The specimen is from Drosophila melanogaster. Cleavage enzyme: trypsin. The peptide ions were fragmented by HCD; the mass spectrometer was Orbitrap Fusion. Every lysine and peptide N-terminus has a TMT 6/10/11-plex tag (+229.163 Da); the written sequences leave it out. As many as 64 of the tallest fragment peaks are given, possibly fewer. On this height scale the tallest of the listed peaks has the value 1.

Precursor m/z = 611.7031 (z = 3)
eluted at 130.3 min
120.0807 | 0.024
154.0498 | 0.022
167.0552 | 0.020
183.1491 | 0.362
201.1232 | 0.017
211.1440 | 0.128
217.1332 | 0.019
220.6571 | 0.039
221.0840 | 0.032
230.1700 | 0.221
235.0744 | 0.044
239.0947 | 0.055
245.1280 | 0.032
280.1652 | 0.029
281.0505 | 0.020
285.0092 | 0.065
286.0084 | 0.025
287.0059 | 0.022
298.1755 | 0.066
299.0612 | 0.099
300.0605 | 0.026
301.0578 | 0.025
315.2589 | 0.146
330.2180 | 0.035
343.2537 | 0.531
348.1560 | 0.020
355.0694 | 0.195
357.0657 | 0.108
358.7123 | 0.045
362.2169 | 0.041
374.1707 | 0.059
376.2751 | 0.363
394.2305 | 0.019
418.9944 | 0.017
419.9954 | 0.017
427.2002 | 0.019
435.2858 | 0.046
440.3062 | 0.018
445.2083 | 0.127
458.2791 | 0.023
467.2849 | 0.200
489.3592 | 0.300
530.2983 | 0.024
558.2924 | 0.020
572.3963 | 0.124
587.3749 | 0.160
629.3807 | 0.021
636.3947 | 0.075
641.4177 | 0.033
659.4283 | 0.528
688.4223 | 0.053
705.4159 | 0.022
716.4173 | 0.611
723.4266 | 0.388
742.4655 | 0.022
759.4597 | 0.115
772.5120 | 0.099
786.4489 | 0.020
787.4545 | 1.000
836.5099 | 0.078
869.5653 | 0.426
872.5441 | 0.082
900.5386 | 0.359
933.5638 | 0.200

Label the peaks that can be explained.
120.0807 imm. F | 183.1491 internal IP-CO | 201.1232 internal IS | 211.1440 internal IP | 217.1332 internal PF-CO | 230.1700 whole tag | 235.0744 internal SM(ox) | 245.1280 internal PF | 280.1652 internal PIS-H2O | 298.1755 internal PIS | 315.2589 a1 | 330.2180 y4-CH4SO 2+ | 343.2537 b1 | 348.1560 internal FEA | 362.2169 y4 2+ | 374.1707 internal PFE | 376.2751 y1 | 435.2858 y6-CH4SO 2+ | 440.3062 b2 | 445.2083 internal PFEA | 458.2791 y6-H2O 2+ | 467.2849 y6 2+ | 489.3592 y2 | 558.2924 internal PFEAI | 572.3963 y3-CH4SO | 587.3749 b3 | 636.3947 y3 | 659.4283 y4-CH4SO | 688.4223 a4 | 705.4159 y4-H2O | 716.4173 b4 | 723.4266 y4 | 759.4597 a5 | 772.5120 y5-CH4SO | 787.4545 b5 | 836.5099 y5 | 869.5653 y6-CH4SO | 872.5441 a6 | 900.5386 b6 | 933.5638 y6

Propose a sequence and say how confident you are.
{"IPFEAIPISM(ox)LK": "almost certain, 99%"}

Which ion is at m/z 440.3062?
mz=440.3062; ion=b2; description=the first 2 residues (IP), charge 1+

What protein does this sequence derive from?
GH16740p (GstT4, Q8MRM0), residues 28 to 39.

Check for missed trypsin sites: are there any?
Count: 0.